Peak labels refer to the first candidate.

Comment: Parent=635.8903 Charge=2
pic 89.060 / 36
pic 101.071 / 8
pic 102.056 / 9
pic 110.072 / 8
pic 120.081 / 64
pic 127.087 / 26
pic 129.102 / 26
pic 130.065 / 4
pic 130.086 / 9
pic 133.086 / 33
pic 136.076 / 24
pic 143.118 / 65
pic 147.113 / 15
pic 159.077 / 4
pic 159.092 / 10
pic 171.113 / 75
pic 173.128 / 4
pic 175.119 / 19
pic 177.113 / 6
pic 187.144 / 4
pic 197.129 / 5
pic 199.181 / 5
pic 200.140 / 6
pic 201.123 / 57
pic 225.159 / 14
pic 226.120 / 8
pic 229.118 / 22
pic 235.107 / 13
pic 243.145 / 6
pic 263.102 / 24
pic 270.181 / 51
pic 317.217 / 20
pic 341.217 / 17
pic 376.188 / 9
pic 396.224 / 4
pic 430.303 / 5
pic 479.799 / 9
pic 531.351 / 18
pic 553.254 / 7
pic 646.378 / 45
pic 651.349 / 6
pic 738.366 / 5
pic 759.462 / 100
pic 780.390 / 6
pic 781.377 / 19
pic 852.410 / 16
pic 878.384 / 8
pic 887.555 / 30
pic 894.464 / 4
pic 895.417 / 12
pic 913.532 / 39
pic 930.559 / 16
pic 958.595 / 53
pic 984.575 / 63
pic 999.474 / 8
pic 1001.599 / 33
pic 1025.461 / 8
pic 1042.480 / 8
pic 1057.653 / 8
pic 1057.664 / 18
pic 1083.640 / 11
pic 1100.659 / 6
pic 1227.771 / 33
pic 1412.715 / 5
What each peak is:
* 129.102 = y1-18
* 130.086 = y1-17
* 143.118 = a2
* 147.113 = y1
* 171.113 = b2
* 201.123 = int LD-28
* 229.118 = int LD
* 243.145 = int AK(carb)
* 270.181 = b3
* 317.217 = y3
* 341.217 = b4
* 430.303 = y4
* 531.351 = y5
* 646.378 = y6
* 759.462 = y7
* 913.532 = y8-17
* 930.559 = y8
* 984.575 = y9-17
* 1001.599 = y9
* 1083.640 = y10-17
* 1100.659 = y10
Assignment: GLVAK(carb)LDTLGLK
Reliability: 0.90
Runners-up: nothing close
Error: +0.3 ppm
Explained intensity: 53%
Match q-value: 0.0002

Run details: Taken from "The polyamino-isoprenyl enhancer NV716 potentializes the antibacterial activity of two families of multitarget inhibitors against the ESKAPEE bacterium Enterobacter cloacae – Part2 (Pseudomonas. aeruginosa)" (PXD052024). Biological source: Pseudomonas aeruginosa BWHPSA046. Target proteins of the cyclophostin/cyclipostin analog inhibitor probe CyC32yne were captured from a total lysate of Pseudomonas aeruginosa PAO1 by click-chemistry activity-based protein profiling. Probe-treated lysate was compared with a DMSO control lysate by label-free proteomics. Recorded for this sample: strain: PAO1; material: total cell lysate; extract: streptavidin enrichment of desthiobiotin-clicked proteins. The enzyme used for digestion was trypsin. MS used: Q Exactive Plus. The software merged each recognised isotope cluster into one peak at charge 1.